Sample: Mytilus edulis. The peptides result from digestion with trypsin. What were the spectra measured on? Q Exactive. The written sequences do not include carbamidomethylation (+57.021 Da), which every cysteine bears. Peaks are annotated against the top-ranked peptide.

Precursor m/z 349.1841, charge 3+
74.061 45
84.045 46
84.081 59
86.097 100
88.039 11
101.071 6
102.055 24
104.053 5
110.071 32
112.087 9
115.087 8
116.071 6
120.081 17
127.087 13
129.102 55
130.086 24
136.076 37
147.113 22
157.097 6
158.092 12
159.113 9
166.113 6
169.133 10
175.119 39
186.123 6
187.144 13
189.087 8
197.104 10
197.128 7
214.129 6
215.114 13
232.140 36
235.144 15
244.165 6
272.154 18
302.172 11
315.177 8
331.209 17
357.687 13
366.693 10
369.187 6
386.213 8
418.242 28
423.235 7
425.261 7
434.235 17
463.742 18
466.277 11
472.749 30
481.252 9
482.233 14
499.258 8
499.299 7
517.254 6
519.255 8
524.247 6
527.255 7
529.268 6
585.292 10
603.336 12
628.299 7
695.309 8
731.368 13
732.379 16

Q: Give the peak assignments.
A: y1 +R at 175.12 | y2 +G at 232.14 | y3 +V at 331.21 | y4 +S at 418.24 | y7 +PSE at 731.37 | y9^2 +GR at 472.75 | b3 +TGR at 315.18 | b3^2 at 158.09 | b5 +PS at 499.26 | b6 +E at 628.30 | y2-18 at 214.13 | y2-17 at 215.11 | y5-18 at 529.27 | y9-18^2 at 463.74 | b5-18 at 481.25 | b5-17 at 482.23 | a1 at 74.06 | immonium E-18 at 84.05 | immonium E at 102.06 | immonium R-17 at 112.09

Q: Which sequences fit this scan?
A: TGRPSESVGR
Conf.: secure, 99%

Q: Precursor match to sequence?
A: The mass error is -0.7 ppm, as the calculated m/z is 349.1843.

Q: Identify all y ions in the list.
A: y1, y2, y3, y4, y7 and y9.

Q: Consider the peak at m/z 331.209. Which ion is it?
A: m/z 331.209 is labelled y3, which refers to the last 3 residues (VGR), charge 1+.